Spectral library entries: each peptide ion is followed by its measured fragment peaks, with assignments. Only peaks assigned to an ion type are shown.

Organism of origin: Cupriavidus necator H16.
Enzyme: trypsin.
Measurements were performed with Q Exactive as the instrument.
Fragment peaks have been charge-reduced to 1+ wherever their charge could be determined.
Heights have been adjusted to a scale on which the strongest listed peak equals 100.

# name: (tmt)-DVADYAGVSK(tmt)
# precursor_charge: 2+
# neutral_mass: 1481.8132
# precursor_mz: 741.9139
ProductMz	height	Ion
136.077	10	immonium Y
230.172	100	cleaved tag
345.200	43	b1
376.278	32	y1
416.274	12	a2
444.268	18	b2
463.310	20	y2
515.306	11	b3
619.400	17	y4
630.332	49	b4
690.438	15	y5
793.396	14	b5
853.502	25	y6
864.433	11	b6
921.455	17	b7
968.527	7	y7
1020.526	11	b8
1039.568	9	y8
1138.630	7	y9
Conf.: 0.99

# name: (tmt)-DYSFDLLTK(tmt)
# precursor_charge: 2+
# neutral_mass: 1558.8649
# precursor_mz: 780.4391
ProductMz	height	Ion
120.082	8	immonium F
136.077	6	immonium Y
230.172	52	cleaved tag
345.200	23	b1
376.278	22	y1
477.326	16	y2
480.269	5	a2
508.263	8	b2
590.411	8	y3
595.296	9	b3
703.494	16	y4
742.364	3	b4
818.521	5	y5
857.391	40	b5
965.589	4	y6
970.474	16	b6
1052.623	5	y7
1083.561	9	b7
1184.607	4	b8
1215.687	6	y8
1559.880	100	parent
Conf.: 0.99

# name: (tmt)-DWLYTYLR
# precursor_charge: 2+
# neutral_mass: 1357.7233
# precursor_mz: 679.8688
ProductMz	height	Ion
112.088	9	immonium R-NH3
136.077	59	immonium Y
158.093	9	y1-NH3
159.093	14	immonium W
175.120	48	y1
230.172	33	cleaved tag
265.120	5	internal YT
271.178	10	y2-NH3
288.205	4	y2
345.199	29	b1
503.284	6	a2
531.279	17	b2
644.363	25	b3
715.380	7	y5
807.427	17	b4
828.466	9	y6
890.464	13	b5-H2O
908.474	19	b5
1014.544	29	y7
1053.528	5	b6-H2O
1071.536	5	b6
1358.735	100	parent
Conf.: 0.99